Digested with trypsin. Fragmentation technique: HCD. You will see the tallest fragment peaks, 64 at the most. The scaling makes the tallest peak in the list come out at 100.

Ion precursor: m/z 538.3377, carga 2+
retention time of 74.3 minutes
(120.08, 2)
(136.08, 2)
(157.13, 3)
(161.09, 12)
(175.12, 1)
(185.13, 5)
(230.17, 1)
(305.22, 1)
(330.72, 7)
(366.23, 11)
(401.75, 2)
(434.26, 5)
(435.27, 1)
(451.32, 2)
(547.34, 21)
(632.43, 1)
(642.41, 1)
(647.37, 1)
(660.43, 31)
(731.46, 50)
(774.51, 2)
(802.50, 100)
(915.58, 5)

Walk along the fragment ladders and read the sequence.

The precursor at m/z 538.3377, charge 2+, has a neutral mass of 1074.661 Da.

b series, read from the N-terminus, beginning at a proton (1.007):
b1 434.26: +433.25 = E with the terminal +304.21
b2 547.34: +113.08 = L/I
b3 660.43: +113.09 = L/I
b4 731.46: +71.03 = A
b5 802.50: +71.04 = A
b6 915.58: +113.08 = L/I
Remaining mass between the last b ion and MH+ - H2O: 142.08 = maybe A + A

Putting the steps together: [+304.2071]-ELLAAL{142.08}. This is not a full sequence. L stands for leucine or isoleucine, which have the same mass.

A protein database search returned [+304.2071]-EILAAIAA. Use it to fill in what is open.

AA accounts for the 142.08 gap (calc. 142.074).
Calculated mass 1074.661 Da; observed 1074.661 Da.

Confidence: 0.99
Annotated peaks: 161.09 -> y_2+, 642.41 -> y_7+, 434.26 -> b_1+, 547.34 -> b_2+, 660.43 -> b_3+, 731.46 -> b_4+, 802.50 -> b_5+, 915.58 -> b_6+, 632.43 -> a_3+, 774.51 -> a_5+, 157.13 -> internal-LA-CO, 185.13 -> internal-LA, 305.22 -> tag ion